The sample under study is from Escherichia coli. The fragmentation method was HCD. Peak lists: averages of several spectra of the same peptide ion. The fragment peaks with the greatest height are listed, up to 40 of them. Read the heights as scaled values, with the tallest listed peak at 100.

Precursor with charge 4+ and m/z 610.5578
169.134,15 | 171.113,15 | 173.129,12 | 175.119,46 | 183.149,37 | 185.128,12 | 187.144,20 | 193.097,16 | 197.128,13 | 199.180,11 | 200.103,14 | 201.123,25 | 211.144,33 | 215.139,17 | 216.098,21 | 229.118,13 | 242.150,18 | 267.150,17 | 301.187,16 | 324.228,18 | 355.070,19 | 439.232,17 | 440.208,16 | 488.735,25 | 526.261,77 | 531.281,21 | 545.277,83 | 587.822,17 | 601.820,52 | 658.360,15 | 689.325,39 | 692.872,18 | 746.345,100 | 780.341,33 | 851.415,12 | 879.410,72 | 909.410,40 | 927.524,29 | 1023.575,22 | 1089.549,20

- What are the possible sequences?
  #1 VNEHYHVPLLLSQYGYSTYR | 0.99

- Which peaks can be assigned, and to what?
  - 175.119: y1
- 439.232: y3
- 526.261: y4
- 689.325: y5
- 746.345: y6
- 909.410: y7
- 780.341: b6
- 879.410: b7
- 440.208: b7²⁺
- 488.735: b8²⁺
- 1089.549: b9
- 545.277: b9²⁺
- 601.820: b10²⁺
- 658.360: b11²⁺
- 692.872: b12-H2O²⁺
- 851.415: a7
- 169.134: int VP-CO
- 173.129: int LS-CO
- 183.149: int PL-CO
- 197.128: int VP
- 201.123: int LS
- 211.144: int PL
- 216.098: int SQ
- 324.228: int PLL